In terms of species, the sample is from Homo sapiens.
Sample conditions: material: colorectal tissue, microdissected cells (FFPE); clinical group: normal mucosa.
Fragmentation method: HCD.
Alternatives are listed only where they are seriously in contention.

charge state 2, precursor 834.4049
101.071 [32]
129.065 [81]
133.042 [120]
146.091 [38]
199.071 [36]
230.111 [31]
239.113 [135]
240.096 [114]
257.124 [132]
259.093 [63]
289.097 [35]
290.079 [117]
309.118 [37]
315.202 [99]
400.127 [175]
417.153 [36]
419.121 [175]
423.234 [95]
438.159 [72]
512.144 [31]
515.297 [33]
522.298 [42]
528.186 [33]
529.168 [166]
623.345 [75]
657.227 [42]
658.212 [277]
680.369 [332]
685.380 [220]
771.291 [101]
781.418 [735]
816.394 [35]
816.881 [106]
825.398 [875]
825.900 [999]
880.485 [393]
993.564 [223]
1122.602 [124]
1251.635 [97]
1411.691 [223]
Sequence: QQC(+57.02)EELVTGTVRTF (confident, 99%)
Formula: C70H114N20O25S
Precursor error: -1.9 ppm
Taxon: Homo sapiens
What each peak is: y3 (423.234), y4 (522.298), y5 (623.345), y6 (680.369), y7 (781.418), y8 (880.485), y9 (993.564), y10 (1122.602), y11 (1251.635), y12 (1411.691), b2 (257.124), b3 (417.153), b2-H2O (239.113), b2-NH3 (240.096), b3-NH3 (400.127), b4-H2O (528.186), b4-NH3 (529.168), b5-H2O (657.227), b5-NH3 (658.212), b6-NH3 (771.291), a1 (101.071), precursor-H2O++ (825.398), precursor-NH3++ (825.900), internal EE (259.093), internal QC(+57.02) (289.097), internal C(+57.02)E (290.079), internal C(+57.02)EE (419.121), immonium C(cam) (133.042)